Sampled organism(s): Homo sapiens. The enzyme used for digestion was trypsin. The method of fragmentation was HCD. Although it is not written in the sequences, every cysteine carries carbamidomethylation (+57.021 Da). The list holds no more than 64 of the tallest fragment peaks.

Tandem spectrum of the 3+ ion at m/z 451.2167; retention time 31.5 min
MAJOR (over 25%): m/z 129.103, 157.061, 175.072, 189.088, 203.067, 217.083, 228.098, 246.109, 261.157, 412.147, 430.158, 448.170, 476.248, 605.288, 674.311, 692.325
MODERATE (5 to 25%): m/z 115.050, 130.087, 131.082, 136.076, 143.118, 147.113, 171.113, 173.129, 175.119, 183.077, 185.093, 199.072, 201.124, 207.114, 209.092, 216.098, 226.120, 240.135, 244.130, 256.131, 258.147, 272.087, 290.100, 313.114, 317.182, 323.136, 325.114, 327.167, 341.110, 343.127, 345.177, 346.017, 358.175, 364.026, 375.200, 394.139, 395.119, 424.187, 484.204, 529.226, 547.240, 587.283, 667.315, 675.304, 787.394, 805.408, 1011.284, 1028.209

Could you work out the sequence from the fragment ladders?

Precursor record: m/z 451.2167 | charge 3+ | neutral mass 1350.628 Da.

Reading from the C-terminal end, the y series starts at water plus a proton (19.018):
y1 147.113: +128.095 = K
y2 261.157: +114.044 = N
y3 375.200: +114.043 = N
y4 476.248: +101.048 = T
y5 605.288: +129.040 = E
y6 692.325: +87.037 = S
y7 805.408: +113.083 = L/I
Last y ion to MH+: 546.23 = an open gap

Start at 1.007 (a proton) and follow the b series from the N-terminus:
b2 203.067: +202.060 = perhaps A + M, or D + S (order unknown)
b3 290.100: +87.033 = S
b5 448.170: +158.070 = perhaps A + S, or G + T (order unknown)
b6 547.240: +99.070 = V

These steps get as far as (202.060 Da)S(158.070 Da)VLSETNNK, leaving the gaps open. I and L are not distinguished.

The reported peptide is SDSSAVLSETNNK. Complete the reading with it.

202.060 = SD (calculated 202.059)
158.070 = SA (calculated 158.069)
Total: 1350.626 Da calculated, 1350.628 Da from the precursor.

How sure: high
Annotated peaks: y1 at 147.113 | y2 at 261.157 | y2(2+) at 131.082 | y3 at 375.200 | y4 at 476.248 | y5 at 605.288 | y6 at 692.325 | y7 at 805.408 | b2 at 203.067 | b3 at 290.100 | b5 at 448.170 | b6 at 547.240 | y1-H2O at 129.103 | y1-NH3 at 130.087 | y2-NH3 at 244.130 | y3-NH3 at 358.175 | y5-H2O at 587.283 | y6-H2O at 674.311 | y6-NH3 at 675.304 | y7-H2O at 787.394 | b3-H2O at 272.087 | b5-H2O at 430.158 | b6-H2O at 529.226 | a2 at 175.072 | internal AV-CO at 143.118 | internal AV at 171.113 | internal LS-CO at 173.129 | internal SE-CO at 189.088 | internal SE-H2O at 199.072 | internal LS at 201.124 | internal TN at 216.098 | internal SE at 217.083 | internal SSA-H2O at 228.098 | internal SAV-H2O at 240.135 | internal SSA at 246.109 | internal SAV at 258.147 | internal SSAV at 345.177